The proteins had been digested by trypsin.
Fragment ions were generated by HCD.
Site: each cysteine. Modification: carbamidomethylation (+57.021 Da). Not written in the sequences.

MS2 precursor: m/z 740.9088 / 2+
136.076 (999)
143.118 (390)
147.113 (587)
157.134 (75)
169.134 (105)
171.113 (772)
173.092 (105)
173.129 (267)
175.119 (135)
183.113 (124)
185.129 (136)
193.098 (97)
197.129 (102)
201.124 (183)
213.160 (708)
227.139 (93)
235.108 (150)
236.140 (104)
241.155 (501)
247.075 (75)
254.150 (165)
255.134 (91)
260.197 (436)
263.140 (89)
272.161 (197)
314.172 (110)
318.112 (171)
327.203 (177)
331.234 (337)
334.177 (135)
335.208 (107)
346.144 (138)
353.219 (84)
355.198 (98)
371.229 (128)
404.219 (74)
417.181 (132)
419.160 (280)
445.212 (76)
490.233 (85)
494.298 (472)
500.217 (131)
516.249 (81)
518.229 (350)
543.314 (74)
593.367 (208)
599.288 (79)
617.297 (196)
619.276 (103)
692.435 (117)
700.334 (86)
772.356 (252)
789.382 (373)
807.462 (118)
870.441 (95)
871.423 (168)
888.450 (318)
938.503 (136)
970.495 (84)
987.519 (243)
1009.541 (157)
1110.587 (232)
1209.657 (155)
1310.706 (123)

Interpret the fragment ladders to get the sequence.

With m/z 740.9088 and charge 2+, the precursor has a neutral mass of 1479.803 Da.

y series | from C-terminus | start H2O + H+ (19.018):
y1 147.113: +128.095 = K
y2 260.197: +113.084 = L/I
y3 331.234: +71.037 = A
y4 494.298: +163.064 = Y
y5 593.367: +99.069 = V
y6 692.435: +99.068 = V
y7 807.462: +115.027 = D
y8 938.503: +131.041 = M
y9 1009.541: +71.038 = A
y10 1110.587: +101.046 = T
y11 1209.657: +99.070 = V
y12 1310.706: +101.049 = T
Delta (MH+ - last y): 170.10 = maybe A + V, or G + L/I; order not shown

Beginning at a proton (1.007), read the b ions from the N-terminus:
b ion 171.113: +170.106 = maybe A + V, or G + L/I; order not shown
b ion 272.161: +101.048 = T
b ion 371.229: +99.068 = V
b ion 543.314: +172.085 = maybe A + T; order not shown
b ion 789.382: +246.068 = maybe D + M; order not shown
b ion 888.450: +99.068 = V
b ion 987.519: +99.069 = V

Result: (170.106 Da)TVTAMDVVYALK, incomplete where a mass is shown. Leu and Ile weigh the same, so both are written L.

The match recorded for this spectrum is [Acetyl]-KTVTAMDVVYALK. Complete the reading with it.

[Acetyl]-K weighs 170.106, for the gap of 170.106.
Whole peptide: calculated 1479.801 Da, measured 1479.803.

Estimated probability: 99%
What each peak is:
- 136.08: imm. Y
- 143.12: a1
- 147.11: y1
- 157.13: internal AL-CO
- 171.11: b1
- 173.09: internal TA
- 173.13: internal TV-CO
- 183.11: internal TV-H2O
- 185.13: internal AL
- 201.12: internal TV
- 235.11: internal YA
- 247.08: internal MD
- 254.15: b2-H2O
- 255.13: b2-NH3
- 260.20: y2
- 263.14: internal VY
- 272.16: b2
- 314.17: internal DVV
- 318.11: internal AMD
- 331.23: y3
- 334.18: internal VYA
- 346.14: internal MDV
- 353.22: b3-H2O
- 371.23: b3
- 417.18: internal AMDV
- 419.16: internal TAMD
- 445.21: internal MDVV
- 494.30: y4
- 543.31: b5
- 593.37: y5
- 692.44: y6
- 772.36: b7-NH3
- 789.38: b7
- 807.46: y7
- 870.44: b8-H2O
- 871.42: b8-NH3
- 888.45: b8
- 938.50: y8
- 970.50: b9-NH3
- 987.52: b9
- 1009.54: y9
- 1110.59: y10
- 1209.66: y11
- 1310.71: y12